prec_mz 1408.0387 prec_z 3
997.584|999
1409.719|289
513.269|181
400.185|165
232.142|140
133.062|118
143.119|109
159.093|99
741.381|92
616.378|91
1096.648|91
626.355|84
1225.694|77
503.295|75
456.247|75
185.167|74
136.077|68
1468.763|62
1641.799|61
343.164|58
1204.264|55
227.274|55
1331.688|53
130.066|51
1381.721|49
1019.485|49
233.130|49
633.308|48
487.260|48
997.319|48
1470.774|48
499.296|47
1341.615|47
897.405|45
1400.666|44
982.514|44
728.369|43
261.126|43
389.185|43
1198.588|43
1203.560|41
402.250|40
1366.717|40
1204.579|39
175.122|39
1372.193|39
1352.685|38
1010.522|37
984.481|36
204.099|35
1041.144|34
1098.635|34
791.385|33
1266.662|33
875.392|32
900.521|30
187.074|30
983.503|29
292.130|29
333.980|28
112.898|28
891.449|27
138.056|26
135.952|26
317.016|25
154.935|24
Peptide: (+57.02)-IDNLIDPGSPFLELSQFAGYQLYDNEEVPGGGIITGIGR (prob. 40%); or other (prob. 60%)
Annotated peaks:
  136.077 Y immonium
  143.119 a1
  175.122 y1
  232.142 y2
  292.130 YQ internal
  343.164 DNL internal
  389.185 GSPF internal
  400.185 b3
  402.250 y4
  456.247 DNLI internal
  487.260 PFLE internal
  499.296 y11^2+
  503.295 y5
  513.269 b4
  616.378 y6
  626.355 b5
  741.381 b6
  900.521 y10
  997.584 y11
  1096.648 y12
  1225.694 y13
  1468.763 y15

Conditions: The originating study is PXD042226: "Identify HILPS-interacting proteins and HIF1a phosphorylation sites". The origin of the sample is Homo sapiens. Protein cleavage by trypsin. Peptides were fragmented with HCD and the spectra were recorded on Q Exactive.